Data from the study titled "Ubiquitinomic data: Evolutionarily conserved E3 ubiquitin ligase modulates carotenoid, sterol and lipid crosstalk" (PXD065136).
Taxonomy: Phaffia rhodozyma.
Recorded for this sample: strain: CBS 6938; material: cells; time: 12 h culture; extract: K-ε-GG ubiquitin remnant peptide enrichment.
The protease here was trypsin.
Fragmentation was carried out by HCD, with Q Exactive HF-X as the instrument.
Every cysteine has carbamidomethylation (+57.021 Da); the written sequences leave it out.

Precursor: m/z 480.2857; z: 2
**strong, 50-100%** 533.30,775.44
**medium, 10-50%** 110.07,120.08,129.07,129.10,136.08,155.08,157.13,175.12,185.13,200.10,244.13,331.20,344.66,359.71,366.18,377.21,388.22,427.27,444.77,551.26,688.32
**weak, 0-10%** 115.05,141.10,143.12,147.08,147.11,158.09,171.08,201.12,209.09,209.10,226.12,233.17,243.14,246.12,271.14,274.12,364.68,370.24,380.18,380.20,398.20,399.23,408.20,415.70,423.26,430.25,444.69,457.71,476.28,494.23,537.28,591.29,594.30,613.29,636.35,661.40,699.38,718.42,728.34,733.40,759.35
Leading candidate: ALK(+114.04)GVTTR [0.99]
Elemental formula: C40H74N14O13; Monoisotopic mass: 958.5560 Da; Explained intensity: 40%; Bond coverage: 6 of 7; From protein: Uncharacterized conserved protein (A0A0F7SUZ1); Protein positions: 228-235; Taxon: Phaffia rhodozyma; Observed mass: 958.557 Da
Ions assigned: 175.12: y1, 377.21: y3, 476.28: y4, 533.30: y5, 775.44: y6, 388.22: y6(2+), 444.77: y7(2+), 185.13: b2, 427.27: b3, 158.09: y1-NH3, 157.13: a2, 399.23: K(+114.04)GV internal